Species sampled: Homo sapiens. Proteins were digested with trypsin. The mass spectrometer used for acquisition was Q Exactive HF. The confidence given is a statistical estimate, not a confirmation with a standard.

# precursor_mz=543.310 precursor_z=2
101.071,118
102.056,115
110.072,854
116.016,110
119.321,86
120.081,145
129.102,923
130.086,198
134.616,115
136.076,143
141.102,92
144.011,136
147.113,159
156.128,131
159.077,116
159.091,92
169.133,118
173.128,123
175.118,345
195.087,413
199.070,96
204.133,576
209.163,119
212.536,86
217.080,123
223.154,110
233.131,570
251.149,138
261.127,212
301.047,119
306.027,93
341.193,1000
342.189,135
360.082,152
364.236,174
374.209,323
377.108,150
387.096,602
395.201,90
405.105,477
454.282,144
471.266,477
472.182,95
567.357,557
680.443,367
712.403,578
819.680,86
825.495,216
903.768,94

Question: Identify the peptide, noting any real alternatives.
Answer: M(ox)LLLQPQAR
Match probability: 0.98
Runners-up: none found

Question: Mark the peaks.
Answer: 101.07 (imm. Q); 175.12 (y1); 233.13 (a2); 261.13 (b2); 374.21 (b3); 471.27 (y4); 712.40 (b6); 825.50 (y7)

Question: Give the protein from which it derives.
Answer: Semaphorin-4B (SEMA4B, Q9NPR2), residues 437 to 445.